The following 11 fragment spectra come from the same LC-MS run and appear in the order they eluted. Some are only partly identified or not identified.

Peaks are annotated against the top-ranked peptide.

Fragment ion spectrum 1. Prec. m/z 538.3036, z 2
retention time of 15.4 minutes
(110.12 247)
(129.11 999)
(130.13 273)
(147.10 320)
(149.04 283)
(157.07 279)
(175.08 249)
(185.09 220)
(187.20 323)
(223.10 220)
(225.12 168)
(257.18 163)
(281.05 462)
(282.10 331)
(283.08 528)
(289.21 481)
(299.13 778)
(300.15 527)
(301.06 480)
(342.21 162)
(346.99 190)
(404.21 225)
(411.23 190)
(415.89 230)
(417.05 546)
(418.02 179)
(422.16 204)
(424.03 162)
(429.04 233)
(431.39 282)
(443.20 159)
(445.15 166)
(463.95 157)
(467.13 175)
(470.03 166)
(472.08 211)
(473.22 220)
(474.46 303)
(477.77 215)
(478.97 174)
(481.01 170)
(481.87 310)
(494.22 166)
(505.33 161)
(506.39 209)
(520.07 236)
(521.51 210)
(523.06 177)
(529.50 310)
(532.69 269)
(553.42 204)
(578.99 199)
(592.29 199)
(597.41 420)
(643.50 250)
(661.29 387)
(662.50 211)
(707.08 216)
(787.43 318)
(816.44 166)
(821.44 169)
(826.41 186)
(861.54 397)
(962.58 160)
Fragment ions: -
Proposed sequence: no peptide assigned

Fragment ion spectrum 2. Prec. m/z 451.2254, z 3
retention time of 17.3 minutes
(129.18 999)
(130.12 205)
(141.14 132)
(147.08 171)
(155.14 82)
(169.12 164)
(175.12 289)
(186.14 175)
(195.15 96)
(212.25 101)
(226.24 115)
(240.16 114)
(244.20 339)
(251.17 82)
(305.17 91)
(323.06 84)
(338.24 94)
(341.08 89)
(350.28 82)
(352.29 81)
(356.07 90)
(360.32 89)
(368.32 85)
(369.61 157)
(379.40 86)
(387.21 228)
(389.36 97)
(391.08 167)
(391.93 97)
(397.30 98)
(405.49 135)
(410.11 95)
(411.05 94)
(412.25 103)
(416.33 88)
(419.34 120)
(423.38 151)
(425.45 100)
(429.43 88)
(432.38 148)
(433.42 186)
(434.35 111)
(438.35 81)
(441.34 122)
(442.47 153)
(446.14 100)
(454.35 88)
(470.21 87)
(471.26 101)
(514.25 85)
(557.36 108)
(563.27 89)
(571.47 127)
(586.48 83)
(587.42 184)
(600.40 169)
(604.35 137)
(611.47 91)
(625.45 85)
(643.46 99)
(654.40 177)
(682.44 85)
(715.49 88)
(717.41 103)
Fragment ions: -
Proposed sequence: no reliable match

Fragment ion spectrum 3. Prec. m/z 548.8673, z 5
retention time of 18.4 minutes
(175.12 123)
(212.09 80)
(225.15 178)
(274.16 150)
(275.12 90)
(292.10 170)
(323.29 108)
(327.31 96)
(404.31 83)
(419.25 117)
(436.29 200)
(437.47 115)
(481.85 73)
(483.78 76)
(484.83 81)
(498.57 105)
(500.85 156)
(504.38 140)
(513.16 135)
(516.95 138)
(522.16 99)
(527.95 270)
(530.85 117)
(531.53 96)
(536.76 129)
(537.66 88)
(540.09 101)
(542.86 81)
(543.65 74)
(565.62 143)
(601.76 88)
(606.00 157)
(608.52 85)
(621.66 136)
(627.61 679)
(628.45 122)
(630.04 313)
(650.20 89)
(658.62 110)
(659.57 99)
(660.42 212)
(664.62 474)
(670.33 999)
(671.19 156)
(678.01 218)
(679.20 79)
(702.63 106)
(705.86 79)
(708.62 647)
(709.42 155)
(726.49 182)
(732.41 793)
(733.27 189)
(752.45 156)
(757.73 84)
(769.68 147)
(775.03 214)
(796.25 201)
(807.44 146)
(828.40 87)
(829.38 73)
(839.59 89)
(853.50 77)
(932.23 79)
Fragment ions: -
Proposed sequence: unknown

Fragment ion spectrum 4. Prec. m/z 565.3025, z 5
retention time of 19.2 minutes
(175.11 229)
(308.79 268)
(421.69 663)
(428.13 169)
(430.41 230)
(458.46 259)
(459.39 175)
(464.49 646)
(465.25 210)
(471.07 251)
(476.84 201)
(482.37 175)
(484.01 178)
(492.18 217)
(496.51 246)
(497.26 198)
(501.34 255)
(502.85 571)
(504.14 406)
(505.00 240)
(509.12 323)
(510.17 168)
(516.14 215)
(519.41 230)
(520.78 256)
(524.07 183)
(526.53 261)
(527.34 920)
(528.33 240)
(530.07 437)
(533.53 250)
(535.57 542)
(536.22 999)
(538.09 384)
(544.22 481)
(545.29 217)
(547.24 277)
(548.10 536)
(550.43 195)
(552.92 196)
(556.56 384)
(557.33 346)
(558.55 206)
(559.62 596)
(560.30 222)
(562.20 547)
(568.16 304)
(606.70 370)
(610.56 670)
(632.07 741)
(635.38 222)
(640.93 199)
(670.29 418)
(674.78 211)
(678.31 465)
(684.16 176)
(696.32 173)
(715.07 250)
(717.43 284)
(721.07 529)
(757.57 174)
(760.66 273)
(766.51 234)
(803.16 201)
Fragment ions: -
Proposed sequence: unidentified

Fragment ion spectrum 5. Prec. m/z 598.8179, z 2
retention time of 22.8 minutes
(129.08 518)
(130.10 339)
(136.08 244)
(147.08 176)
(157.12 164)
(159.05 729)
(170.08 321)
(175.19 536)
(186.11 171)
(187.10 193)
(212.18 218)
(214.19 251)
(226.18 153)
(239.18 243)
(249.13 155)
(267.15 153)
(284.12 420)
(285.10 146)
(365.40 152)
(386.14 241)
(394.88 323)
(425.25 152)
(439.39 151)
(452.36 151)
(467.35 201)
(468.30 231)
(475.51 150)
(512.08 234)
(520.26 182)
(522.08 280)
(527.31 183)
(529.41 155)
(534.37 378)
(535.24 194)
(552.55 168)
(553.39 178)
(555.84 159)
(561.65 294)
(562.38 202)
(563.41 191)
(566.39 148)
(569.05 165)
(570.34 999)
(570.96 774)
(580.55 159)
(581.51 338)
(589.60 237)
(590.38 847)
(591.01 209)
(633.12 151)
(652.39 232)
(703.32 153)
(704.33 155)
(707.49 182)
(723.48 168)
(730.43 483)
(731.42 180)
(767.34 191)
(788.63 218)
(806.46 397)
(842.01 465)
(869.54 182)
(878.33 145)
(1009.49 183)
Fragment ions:
157.12 y1-H2O
159.05 a2
175.19 y1
187.10 b2
284.12 b3
534.37 y11++
Proposed sequence: EGPGTPPTTLAR, long shot, 25%; alternatively KLSDHSVEPGK, long shot, 5%
The fragments do not clearly separate these candidates.

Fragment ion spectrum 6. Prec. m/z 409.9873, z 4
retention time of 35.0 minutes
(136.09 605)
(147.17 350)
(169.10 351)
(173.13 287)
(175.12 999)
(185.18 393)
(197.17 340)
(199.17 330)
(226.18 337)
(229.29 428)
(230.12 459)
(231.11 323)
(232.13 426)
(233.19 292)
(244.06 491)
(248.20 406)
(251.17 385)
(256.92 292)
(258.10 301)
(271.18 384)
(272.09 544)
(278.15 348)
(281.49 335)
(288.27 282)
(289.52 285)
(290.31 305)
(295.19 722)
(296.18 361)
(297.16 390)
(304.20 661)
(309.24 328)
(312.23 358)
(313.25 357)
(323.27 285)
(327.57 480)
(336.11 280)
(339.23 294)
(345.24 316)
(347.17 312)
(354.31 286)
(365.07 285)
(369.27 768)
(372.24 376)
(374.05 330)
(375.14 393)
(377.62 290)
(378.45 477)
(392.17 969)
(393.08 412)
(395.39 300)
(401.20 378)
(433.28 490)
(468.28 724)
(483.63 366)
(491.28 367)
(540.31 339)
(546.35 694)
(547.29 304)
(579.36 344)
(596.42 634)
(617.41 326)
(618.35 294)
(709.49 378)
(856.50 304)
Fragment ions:
175.12 y1
232.13 y2
369.27 y3
468.28 y4
596.42 y5
709.49 y6
856.50 y7
Proposed sequence: IKKDPAQFLQVHGR, near certain, 98%

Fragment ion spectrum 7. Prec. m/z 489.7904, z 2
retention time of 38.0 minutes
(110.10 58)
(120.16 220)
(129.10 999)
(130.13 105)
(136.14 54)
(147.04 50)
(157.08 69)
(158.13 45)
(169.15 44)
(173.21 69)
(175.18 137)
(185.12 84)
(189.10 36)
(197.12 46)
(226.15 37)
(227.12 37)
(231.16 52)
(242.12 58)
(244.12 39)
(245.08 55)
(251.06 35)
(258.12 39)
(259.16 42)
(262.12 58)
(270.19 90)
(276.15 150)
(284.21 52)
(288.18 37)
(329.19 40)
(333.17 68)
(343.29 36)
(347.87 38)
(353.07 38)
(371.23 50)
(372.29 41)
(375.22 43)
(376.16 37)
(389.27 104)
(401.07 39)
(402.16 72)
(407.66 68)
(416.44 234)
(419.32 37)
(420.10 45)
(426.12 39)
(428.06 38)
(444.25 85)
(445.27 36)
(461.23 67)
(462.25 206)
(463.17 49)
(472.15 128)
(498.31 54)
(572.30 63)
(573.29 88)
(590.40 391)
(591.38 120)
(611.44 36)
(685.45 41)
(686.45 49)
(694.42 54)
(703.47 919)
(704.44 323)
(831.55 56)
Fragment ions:
175.18 y1
244.12 y2-H2O
258.12 b2-H2O
259.16 b2-NH3
262.12 y2
276.15 b2
371.23 b3-H2O
375.22 y3
389.27 b3
416.44 y7++
444.25 y4-H2O
462.25 y4
463.17 y4 isotope
572.30 y5-H2O
573.29 y5-NH3
590.40 y5
591.38 y5 isotope
685.45 y6-H2O
686.45 y6-NH3
703.47 y6
704.44 y6 isotope
831.55 y7
Proposed sequence: FKLQSLSR, near certain, 98%

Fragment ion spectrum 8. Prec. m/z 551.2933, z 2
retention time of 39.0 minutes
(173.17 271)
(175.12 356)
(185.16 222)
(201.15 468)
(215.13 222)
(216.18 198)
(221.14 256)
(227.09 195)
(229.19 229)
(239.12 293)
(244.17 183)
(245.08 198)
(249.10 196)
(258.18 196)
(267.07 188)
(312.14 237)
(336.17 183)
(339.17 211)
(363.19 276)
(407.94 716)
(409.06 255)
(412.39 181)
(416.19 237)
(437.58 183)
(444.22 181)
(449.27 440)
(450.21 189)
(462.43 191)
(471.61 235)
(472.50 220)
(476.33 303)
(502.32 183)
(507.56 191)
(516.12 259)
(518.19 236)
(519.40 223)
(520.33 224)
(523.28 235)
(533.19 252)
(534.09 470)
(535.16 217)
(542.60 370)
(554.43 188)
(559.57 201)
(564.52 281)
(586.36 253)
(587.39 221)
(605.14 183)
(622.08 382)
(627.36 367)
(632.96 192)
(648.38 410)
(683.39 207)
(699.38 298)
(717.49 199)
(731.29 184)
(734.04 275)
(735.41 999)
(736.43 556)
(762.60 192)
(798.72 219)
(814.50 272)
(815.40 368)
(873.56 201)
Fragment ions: -
Proposed sequence: no reliable match

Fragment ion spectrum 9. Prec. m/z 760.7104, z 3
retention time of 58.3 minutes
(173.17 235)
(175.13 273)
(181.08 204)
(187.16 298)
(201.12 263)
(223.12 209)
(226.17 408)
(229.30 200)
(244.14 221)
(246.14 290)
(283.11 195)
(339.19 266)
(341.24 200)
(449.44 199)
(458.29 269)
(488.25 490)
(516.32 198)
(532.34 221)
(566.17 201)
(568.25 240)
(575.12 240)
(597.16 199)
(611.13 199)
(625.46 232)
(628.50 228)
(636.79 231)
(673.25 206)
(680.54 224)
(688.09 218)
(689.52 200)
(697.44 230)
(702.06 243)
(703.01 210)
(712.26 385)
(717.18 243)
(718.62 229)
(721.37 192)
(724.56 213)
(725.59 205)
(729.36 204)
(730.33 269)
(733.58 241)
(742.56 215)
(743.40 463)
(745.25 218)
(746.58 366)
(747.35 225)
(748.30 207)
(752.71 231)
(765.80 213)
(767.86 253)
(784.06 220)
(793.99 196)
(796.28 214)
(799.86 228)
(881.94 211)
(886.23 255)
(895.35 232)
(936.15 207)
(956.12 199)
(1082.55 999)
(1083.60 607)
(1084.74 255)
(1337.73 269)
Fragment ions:
175.13 y1
244.14 y2-H2O
246.14 a2
488.25 y4
625.46 y5 or y11-NH3++
729.36 b7-H2O
730.33 b7-NH3
1082.55 y9
1083.60 y9 isotope
1337.73 y12
Proposed sequence: C(+57.02)LNSASNPVAALPVNFHPESR, likely, 80%

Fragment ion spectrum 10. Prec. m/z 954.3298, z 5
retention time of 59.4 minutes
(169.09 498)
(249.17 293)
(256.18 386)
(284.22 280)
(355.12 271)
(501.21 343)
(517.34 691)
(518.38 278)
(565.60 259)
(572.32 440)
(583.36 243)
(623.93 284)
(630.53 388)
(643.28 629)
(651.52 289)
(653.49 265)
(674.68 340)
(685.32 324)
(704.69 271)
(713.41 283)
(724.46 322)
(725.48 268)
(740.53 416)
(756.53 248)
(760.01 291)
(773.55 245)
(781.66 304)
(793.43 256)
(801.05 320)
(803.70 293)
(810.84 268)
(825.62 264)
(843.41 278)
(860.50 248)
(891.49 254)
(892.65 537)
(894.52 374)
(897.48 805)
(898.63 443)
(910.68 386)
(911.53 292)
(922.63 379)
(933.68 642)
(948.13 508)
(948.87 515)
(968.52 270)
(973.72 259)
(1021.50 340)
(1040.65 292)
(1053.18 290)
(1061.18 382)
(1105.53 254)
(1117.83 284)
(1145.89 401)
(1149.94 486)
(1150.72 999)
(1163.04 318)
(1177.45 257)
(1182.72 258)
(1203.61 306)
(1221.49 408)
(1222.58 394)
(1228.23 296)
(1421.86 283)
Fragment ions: -
Proposed sequence: no peptide assigned

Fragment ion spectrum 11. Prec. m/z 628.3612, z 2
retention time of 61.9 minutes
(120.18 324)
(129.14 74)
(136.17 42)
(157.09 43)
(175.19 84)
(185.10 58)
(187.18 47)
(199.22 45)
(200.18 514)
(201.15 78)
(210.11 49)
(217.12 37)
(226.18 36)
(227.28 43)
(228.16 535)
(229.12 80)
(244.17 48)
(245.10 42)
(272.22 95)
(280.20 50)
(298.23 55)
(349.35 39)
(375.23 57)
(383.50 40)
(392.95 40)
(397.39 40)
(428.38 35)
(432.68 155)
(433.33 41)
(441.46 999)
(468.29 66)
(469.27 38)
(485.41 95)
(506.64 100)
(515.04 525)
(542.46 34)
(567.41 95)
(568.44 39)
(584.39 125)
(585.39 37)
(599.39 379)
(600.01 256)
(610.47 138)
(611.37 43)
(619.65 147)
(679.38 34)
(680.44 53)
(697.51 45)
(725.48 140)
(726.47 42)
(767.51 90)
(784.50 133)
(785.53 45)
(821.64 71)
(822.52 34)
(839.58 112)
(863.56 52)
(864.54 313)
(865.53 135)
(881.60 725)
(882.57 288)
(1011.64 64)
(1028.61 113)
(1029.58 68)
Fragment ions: -
Proposed sequence: unassigned

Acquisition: Sample from Mus musculus. Digestion of the proteins employed trypsin. Fragment tolerance: 0.5 m/z.